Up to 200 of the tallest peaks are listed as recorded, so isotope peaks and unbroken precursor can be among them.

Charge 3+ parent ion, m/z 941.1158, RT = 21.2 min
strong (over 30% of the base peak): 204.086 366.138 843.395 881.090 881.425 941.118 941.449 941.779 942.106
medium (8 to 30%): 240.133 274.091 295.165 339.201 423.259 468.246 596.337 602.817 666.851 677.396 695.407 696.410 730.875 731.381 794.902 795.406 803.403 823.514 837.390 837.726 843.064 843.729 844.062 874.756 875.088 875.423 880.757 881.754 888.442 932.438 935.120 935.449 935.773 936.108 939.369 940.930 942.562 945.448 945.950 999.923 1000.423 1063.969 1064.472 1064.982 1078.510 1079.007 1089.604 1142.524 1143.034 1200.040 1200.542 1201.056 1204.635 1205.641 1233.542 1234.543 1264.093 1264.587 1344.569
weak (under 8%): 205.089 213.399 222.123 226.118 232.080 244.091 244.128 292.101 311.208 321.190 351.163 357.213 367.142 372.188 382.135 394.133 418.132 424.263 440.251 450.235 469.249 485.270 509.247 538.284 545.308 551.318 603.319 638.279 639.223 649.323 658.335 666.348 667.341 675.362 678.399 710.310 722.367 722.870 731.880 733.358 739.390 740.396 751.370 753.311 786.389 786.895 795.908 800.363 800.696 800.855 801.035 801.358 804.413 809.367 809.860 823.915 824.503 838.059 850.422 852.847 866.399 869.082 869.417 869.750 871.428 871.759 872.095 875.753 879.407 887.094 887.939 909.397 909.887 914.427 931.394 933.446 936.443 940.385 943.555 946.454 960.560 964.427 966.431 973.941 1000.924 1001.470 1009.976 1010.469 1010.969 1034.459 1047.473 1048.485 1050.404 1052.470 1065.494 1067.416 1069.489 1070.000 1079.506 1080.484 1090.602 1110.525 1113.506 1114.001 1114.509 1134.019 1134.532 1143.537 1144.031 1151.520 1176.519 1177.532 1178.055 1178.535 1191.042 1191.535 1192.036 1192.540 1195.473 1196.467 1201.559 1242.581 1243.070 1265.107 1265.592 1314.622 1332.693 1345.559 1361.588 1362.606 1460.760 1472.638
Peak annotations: y2 +IY 295.165; y3 +K 423.259; y4 +D 538.284; y5 +Q 666.348; y6 +H 803.403; y7 +E 932.438; y8 +D 1047.473; y9 +E 1176.519; y10 +G 1233.542; y11 +Q 1361.588; y13^2+ +QQ 809.367; y15^2+ +ED 931.394; y16^2+ +H 999.923; y17^2+ +K 1063.969; y18^2+ +V 1113.506; y19^2+ +K 1177.532; b2 +[Gln->pyro-Glu]-QK 240.133; b3 +V 339.201; b4 +E 468.246; b5 +K 596.337; b6 +V 695.407; b7 +K 823.514; b8 +H 960.560; b9 +E 1089.604; b9^2+ 545.308; b10 +D 1204.635; b10^2+ 602.817; b11 +Q 1332.693; b11^2+ 666.851; b12 +Q 1460.760; b12^2+ 730.875; b13^2+ +Q 794.902; b15^2+ +GE 887.939; b16^2+ +D 945.448; b17^2+ +E 1009.976; b18^2+ +H 1078.510; b19^2+ +Q 1142.524; b20^2+ +D 1200.040; b21^2+ +K 1264.093; y5-NH3 649.323; y6-NH3 786.389; y7-H2O 914.427; y11-NH3 1344.569; y12-NH3 1472.638; y13-H2O^2+ 800.363; y13-NH3^2+ 800.855; b2-H2O 222.123; b3-H2O 321.190; b4-H2O 450.235; b6-H2O 677.396; b11-NH3^2+ 658.335; b12-NH3^2+ 722.367; b15-NH3^2+ 879.407; b17-NH3^2+ 1001.470; b18-H2O^2+ 1069.489; b18-NH3^2+ 1070.000; b19-NH3^2+ 1134.019; b20-H2O^2+ 1191.042; b20-NH3^2+ 1191.535; a3 311.208; a4 440.251; parent-H2O^3+ 935.120; parent^3+ 941.118; internal-DQ 244.091; internal-DK 244.128; internal-KVE 357.213; internal-QDK 372.188; internal-HED 382.135; internal-QDKI 485.270; internal-HQDK 509.247; y3 iso1 424.263; b4 iso1 469.249; b10^2+ iso1 603.319; b6-H2O iso1 678.399; b6 iso1 696.410; b12-NH3^2+ iso1 722.870; b12^2+ iso1 731.381; b12^2+ iso2 731.880; b13^2+ iso1 795.406; b13^2+ iso2 795.908; y13-NH3^2+ iso1 801.358; y6 iso1 804.413; b15^2+ iso1 888.442; y7 iso1 933.446; parent-H2O^3+ iso1 935.449; parent^3+ iso1 941.449; parent^3+ iso2 941.779; parent^3+ iso3 942.106; b16^2+ iso1 945.950; b16^2+ iso2 946.454; y16^2+ iso1 1000.423; y16^2+ iso2 1000.924; b17^2+ iso1 1010.469; b17^2+ iso2 1010.969; y8 iso1 1048.485; y17^2+ iso1 1064.472; y17^2+ iso2 1064.982; b18^2+ iso1 1079.007; b18^2+ iso2 1079.506; b9 iso1 1090.602; y18^2+ iso1 1114.001; y18^2+ iso2 1114.509; b19^2+ iso1 1143.034; b19^2+ iso2 1143.537; b19^2+ iso3 1144.031; b20-NH3^2+ iso1 1192.036; b20-NH3^2+ iso2 1192.540; b20^2+ iso1 1200.542; b10 iso1 1205.641; y10 iso1 1234.543; b21^2+ iso1 1264.587
Putative peptide: [Gln->pyro-Glu]-QKVEKVKHEDQQQGEDEHQDKIY
How sure: 0.99
Mods: cyclisation to pyroglutamate on the N-terminus
Molecular formula: C120H185N35O44
Error: -2.1 ppm
Taxon: Homo sapiens
Measured neutral mass: 2820.326 Da
Order not fixed by the main ion series: Q1-K2, I22-Y23

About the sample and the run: The origin of the sample is Homo sapiens. Experimental condition: material: breast milk. Fragmentation technique: HCD.